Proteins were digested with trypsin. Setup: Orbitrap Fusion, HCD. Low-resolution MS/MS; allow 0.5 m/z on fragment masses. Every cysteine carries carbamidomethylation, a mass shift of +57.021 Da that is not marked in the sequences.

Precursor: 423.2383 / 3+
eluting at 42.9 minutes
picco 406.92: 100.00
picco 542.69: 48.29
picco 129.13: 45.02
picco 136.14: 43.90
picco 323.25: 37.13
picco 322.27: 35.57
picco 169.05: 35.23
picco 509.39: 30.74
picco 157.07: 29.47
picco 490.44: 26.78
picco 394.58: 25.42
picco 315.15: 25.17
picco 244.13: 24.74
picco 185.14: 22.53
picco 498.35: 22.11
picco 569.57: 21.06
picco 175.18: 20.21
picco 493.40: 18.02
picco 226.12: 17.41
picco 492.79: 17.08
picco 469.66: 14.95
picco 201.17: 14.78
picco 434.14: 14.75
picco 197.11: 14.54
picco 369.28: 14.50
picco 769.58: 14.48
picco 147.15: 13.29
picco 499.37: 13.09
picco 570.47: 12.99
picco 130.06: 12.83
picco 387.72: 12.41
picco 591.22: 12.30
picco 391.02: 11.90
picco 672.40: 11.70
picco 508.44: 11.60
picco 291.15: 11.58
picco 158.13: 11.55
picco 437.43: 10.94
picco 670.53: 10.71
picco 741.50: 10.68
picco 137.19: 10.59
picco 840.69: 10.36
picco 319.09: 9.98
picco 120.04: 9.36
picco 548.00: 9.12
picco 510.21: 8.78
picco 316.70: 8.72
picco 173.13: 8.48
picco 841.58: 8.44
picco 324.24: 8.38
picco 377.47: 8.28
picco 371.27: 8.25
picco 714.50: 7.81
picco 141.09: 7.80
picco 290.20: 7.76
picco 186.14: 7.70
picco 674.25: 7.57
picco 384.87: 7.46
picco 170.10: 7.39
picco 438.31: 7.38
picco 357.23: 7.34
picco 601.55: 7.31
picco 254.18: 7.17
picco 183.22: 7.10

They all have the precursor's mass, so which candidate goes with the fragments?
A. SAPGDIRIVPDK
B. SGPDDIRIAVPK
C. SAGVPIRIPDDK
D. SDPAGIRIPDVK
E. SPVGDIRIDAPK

Candidate E: SPVGDIRIDAPK. How many b and y ions match? 3 for A, 6 for B, 4 for C, 4 for D and 10 for E.

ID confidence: almost certain, 99%
Assignments: 147.15 = y1 | 244.13 = y2 | 315.15 = y3 | 406.92 = y7²⁺ | 492.79 = y9²⁺ | 542.69 = y10²⁺ | 591.22 = y11²⁺ | 185.14 = b2 | 129.13 = y1-H2O | 226.12 = y2-H2O | 157.07 = a2 | 323.25 = b4-H2O or y9-H2O³⁺